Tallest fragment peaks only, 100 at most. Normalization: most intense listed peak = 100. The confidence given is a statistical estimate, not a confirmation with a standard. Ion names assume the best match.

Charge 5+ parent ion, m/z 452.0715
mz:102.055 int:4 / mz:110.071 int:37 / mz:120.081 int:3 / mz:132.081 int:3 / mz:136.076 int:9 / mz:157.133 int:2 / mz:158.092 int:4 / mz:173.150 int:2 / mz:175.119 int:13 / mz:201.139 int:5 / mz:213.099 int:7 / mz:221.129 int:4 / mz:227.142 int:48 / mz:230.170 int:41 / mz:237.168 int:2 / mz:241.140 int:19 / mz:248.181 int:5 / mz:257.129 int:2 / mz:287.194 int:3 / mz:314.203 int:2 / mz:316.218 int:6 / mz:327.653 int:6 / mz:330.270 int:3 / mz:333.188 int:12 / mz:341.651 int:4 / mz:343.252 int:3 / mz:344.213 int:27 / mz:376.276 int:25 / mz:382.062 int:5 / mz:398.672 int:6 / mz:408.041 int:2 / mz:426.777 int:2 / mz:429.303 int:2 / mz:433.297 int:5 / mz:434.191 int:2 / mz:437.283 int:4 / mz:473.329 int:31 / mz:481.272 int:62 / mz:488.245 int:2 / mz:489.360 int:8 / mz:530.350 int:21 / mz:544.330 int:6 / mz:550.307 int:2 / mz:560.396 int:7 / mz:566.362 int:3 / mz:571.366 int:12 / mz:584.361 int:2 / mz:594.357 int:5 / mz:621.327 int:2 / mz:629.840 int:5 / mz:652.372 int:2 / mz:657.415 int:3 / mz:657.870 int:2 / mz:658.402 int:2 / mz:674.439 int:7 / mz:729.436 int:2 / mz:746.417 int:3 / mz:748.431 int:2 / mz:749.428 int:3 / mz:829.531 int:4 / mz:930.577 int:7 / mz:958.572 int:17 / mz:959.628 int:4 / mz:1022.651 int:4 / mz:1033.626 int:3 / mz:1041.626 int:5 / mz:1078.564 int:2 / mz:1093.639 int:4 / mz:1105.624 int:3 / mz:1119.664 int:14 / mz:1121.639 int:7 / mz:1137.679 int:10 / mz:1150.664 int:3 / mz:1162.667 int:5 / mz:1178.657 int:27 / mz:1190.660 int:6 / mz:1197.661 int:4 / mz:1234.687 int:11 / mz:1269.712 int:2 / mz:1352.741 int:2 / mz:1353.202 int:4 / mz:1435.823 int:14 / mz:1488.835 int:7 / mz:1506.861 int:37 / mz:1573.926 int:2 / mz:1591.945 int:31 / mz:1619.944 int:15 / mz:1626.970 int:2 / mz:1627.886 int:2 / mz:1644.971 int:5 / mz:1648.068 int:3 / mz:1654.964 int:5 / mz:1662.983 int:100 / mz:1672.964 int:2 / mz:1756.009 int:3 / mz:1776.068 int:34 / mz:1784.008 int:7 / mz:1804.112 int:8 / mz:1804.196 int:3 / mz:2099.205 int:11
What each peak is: 1662.98 [y8+] | 481.27 [b3+] | 230.17 [whole tag] | 110.07 [H immonium] | 1776.07 [y9+] | 1591.95 [y7+] | 473.33 [y2+] | 344.21 [b2+] | 376.28 [y1+] | 241.14 [b3++] | 1119.66 [y5+] | 1234.69 [y6+] | 1137.68 [b7+] | 1784.01 [b10+] | 316.22 [a2+] | 544.33 [int(AK(tmt)D)] | 594.36 [b4+] | 1654.96 [b9+] | 1644.97 [y8-H2O+] | 959.63 [y4+] | 1022.65 [b6+] | 102.06 [E immonium] | 1756.01 [a10+] | 566.36 [a4+] | 657.42 [int(IAK(tmt)D)] | 287.19 [b1+] | 429.30 [int(AK(tmt))] | 1573.93 [y7-H2O+] | 1626.97 [a9+] | 237.17 [y2++] | 584.36 [y3-H2O+]
Top candidate: (tmt)-GGHIAK(tmt)DC(cam)K(tmt)EPK(tmt)
P(correct): 99%
Precursor mass error: -0.9 ppm
Matched intensity: 53%
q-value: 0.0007
Protein match: CCHC-type zinc finger nucleic acid binding protein (CNBP, P62633)
Observed mass: 2255.321 Da

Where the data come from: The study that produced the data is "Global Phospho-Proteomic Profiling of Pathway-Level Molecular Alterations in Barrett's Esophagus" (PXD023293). Organism of origin: Homo sapiens. Experimental condition: material: esophageal biopsy; multiplexed: Barrett's esophagus, paired adjacent normal and non-Barrett's control biopsies. Proteins were cut into peptides with trypsin. MS used: Q Exactive HF-X. Multiply charged fragments may be listed at their singly charged m/z, since the data were charge-deconvoluted.